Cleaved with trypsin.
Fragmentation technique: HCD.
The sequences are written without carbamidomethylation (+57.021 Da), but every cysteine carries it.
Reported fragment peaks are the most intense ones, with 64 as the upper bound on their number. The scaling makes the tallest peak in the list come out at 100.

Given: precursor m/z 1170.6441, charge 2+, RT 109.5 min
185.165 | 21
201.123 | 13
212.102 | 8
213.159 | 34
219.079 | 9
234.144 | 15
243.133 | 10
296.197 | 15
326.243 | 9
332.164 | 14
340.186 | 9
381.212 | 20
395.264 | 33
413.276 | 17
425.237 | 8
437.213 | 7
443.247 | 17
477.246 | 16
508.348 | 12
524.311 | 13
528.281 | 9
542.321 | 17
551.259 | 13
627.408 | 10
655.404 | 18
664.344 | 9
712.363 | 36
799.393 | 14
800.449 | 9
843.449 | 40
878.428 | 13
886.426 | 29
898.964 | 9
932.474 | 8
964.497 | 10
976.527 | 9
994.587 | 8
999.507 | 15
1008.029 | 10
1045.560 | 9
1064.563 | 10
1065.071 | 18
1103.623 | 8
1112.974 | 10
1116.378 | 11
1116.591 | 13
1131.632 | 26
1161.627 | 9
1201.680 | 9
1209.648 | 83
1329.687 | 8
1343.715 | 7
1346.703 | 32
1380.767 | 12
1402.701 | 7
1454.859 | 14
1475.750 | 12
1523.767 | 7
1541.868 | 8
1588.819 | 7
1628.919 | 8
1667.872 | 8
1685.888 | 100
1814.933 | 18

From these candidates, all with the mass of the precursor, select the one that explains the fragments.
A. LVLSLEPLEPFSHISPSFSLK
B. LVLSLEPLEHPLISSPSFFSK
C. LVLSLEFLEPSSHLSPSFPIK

B fits best. Matching the b and y ions to the spectrum gives 14 for A, 26 for B and 10 for C.

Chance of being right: 99%
Assigned peaks: 185.165 (a2) | 201.123 (internal-LS) | 213.159 (b2) | 234.144 (y2) | 243.133 (internal-LE) | 326.243 (b3) | 340.186 (internal-LEP) | 381.212 (y3) | 395.264 (b4-18) | 413.276 (b4) | 443.247 (internal-LSLE) | 477.246 (internal-PLEH) | 508.348 (b5-18) | 528.281 (y4) | 627.408 (a6) | 655.404 (b6) | 712.363 (y6) | 799.393 (y7) | 843.449 (y15(2+)) | 886.426 (y8) | 898.964 (y16-18(2+)) | 964.497 (y17(2+)) | 994.587 (b9) | 999.507 (y9) | 1008.029 (y18(2+)) | 1064.563 (y19(2+)) | 1065.071 (y19(2+) M+1) | 1131.632 (b10) | 1161.627 (parent-18(2+)) | 1209.648 (y11) | 1329.687 (y12-17) | 1346.703 (y12) | 1454.859 (b13) | 1475.750 (y13) | 1541.868 (b14) | 1588.819 (y14) | 1628.919 (b15) | 1667.872 (y15-18) | 1685.888 (y15) | 1814.933 (y16)